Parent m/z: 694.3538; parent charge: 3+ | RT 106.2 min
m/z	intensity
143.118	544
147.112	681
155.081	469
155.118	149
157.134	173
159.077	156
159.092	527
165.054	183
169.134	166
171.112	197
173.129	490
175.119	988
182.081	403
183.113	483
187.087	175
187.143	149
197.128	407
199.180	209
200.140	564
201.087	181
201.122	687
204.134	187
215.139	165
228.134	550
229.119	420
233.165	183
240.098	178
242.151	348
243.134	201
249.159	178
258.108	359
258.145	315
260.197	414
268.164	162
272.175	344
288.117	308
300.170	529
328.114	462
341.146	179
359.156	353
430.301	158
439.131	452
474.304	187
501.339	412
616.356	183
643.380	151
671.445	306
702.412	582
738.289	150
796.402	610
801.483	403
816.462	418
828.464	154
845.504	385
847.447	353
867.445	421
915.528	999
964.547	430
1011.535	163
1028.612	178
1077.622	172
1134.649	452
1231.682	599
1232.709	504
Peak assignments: 147.112 y1 +K | 260.197 y2 +L | 187.143 y3^2+ +I | 430.301 y4 +G | 501.339 y5 +A | 671.445 y7 +GI | 845.504 y9 +SS | 300.170 b2 +LW | 738.289 b5 +YC(+57.02)D | 272.175 a2 | 159.092 imm(W)
Candidate sequences: {"LWYC(+57.02)DLQQESSGIAGILK": "confident"}
Modified residues: carbamidomethylation on C4
Precursor mass error: +4.6 ppm
Bonds covered: 9 of 17
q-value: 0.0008
Source protein: Prolyl endopeptidase (PREP, P48147)
Position in protein: 261-278
Organism: Homo sapiens
Neutral mass: 2080.040 Da
Stretches of unproven order: L1-W2, Y3-D5, L6-E9, G12-I13

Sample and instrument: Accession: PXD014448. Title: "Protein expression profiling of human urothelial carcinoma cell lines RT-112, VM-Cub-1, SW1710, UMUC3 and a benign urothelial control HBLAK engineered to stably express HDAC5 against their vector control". Taxonomy: Homo sapiens. Conditions of this sample: strain: VM-CUB-1; material: cultured cells; genotype: empty vector control; health: urothelial carcinoma; medium: DMEM GlutaMAX with 10% fetal calf serum. For digestion, trypsin was used. Which instrument and fragmentation? Q Exactive and HCD.